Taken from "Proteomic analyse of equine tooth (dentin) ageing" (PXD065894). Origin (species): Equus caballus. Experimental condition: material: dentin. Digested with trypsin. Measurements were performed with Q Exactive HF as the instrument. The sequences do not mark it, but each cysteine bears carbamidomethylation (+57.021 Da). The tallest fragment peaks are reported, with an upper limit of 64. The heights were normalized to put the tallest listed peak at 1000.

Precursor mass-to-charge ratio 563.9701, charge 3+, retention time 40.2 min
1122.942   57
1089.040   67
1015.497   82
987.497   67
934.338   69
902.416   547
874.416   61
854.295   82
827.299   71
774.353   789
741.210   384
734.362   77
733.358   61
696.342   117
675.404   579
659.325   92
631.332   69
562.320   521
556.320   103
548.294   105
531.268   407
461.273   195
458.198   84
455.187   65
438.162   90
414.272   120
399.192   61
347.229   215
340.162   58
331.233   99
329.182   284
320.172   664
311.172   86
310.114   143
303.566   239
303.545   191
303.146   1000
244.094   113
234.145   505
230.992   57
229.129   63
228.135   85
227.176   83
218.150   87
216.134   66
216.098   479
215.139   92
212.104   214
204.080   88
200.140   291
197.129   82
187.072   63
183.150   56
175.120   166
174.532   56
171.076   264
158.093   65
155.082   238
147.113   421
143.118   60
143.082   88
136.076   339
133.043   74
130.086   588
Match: YRPNQDQILTNISK
Estimated confidence: secure, 99%
PTMs: none
Formula: C73H120N22O24
Calculated monoisotopic mass: 1688.8846 Da
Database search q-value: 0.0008
Source protein: Procollagen C-endopeptidase enhancer (PCOLCE, F6WZ69)
Observed mass: 1688.888 Da
Cleavage: one end was not made by the enzyme
Residues the ladder does not order: Y1-R2, P3-N4
Identified fragments: 130.09 -> y_1-NH3 | 136.08 -> imm(Y) | 147.11 -> y_1 | 197.13 -> int. LT-H2O | 200.14 -> int. NI-CO | 212.10 -> int. PN | 215.14 -> int. LT | 216.10 -> int. TN | 216.13 -> y_2-H2O | 227.18 -> int. IL | 228.14 -> int. NI | 234.15 -> y_2 | 244.09 -> int. QD | 303.15 -> b_2-NH3 | 311.17 -> int. LTN-H2O | 320.17 -> b_2 | 329.18 -> int. LTN | 340.16 -> int. PNQ | 347.23 -> y_3 | 455.19 -> int. PNQD | 461.27 -> y_4 | 531.27 -> b_4 | 562.32 -> y_5 | 631.33 -> a_5 | 659.33 -> b_5 | 675.40 -> y_6 | 774.35 -> b_6 | 874.42 -> a_7 | 902.42 -> b_7 | 987.50 -> a_8 | 1015.50 -> b_8